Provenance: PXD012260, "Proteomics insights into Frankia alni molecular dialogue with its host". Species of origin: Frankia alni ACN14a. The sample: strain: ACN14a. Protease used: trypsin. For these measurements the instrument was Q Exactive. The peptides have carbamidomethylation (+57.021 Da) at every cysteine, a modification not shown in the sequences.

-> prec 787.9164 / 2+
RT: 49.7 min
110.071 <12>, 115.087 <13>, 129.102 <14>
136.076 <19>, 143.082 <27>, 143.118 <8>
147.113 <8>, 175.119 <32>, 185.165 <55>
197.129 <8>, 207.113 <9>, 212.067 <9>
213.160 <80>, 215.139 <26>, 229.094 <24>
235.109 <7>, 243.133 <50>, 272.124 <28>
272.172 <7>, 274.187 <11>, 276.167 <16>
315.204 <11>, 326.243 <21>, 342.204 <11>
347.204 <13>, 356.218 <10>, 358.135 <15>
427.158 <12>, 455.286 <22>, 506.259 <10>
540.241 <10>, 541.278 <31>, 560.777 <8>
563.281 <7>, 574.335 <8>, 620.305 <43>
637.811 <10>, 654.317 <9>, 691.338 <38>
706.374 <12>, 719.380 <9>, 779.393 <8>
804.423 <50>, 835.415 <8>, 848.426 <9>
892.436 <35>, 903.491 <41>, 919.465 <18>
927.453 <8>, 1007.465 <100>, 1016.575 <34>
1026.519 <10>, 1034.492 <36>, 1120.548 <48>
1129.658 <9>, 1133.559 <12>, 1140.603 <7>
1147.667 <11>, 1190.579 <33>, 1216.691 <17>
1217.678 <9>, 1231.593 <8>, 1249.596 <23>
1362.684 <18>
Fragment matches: y1 175.12; a2 185.17; b2 213.16; y2 276.17; b3 326.24; internal-VLE 342.20; internal-LEI 356.22; b4 455.29; y4 506.26; y10^2+ 560.78; y6 706.37; y7 835.42; y8 892.44; y9 1007.47; y10 1120.55; y11 1249.60; y12 1362.68
Call: LVLEIDGETVTETR
Conf.: 99%
Precursor mass error: -1.1 ppm
Explained intensity: 38%
Bonds covered: 10 of 13
From protein: NADH-quinone oxidoreductase subunit D (nuoD, Q0RRW5)
Precursor neutral mass: 1573.818 Da